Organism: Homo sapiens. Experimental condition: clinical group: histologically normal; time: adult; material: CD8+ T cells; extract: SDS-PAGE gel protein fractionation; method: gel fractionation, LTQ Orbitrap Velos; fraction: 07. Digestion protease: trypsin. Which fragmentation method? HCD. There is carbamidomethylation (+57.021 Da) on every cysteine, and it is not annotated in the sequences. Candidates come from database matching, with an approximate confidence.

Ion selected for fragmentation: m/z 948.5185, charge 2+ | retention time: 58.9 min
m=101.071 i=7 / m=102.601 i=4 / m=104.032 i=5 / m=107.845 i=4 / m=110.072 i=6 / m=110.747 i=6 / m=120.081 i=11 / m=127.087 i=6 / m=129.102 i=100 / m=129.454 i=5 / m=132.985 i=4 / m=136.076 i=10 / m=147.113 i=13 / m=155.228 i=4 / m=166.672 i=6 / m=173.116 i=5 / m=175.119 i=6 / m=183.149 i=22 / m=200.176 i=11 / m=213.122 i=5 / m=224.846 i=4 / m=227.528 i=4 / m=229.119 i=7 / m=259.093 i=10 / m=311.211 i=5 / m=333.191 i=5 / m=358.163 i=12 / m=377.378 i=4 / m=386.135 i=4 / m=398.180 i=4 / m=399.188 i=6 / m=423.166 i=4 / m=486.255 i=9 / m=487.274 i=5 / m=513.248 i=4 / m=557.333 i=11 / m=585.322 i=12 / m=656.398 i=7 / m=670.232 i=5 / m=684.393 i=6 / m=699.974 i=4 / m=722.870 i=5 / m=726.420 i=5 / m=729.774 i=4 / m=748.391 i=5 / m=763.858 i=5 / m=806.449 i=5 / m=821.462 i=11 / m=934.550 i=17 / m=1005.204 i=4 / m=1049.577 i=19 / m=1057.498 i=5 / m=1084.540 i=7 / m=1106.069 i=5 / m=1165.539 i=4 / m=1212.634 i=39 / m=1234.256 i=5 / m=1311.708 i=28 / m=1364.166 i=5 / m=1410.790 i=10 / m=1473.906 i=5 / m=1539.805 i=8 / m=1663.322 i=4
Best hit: KVEEVVYDLSIRGFNK, high, 99%
Elemental formula: C86H138N22O26
Monoisotopic mass: 1895.0153 Da
Matched intensity: 58%
Protein match: Translin (TSN, Q15631)
Taxon: Homo sapiens
Identified fragments: 147.11 = y1; 821.46 = y7; 934.55 = y8; 1049.58 = y9; 1212.63 = y10; 1311.71 = y11; 1410.79 = y12; 1539.81 = y13; 486.26 = b4; 585.32 = b5; 684.39 = b6; 129.10 = y1-H2O; 200.18 = a2; 557.33 = a5; 656.40 = a6; 358.16 = VEE internal; 120.08 = F immonium; 136.08 = Y immonium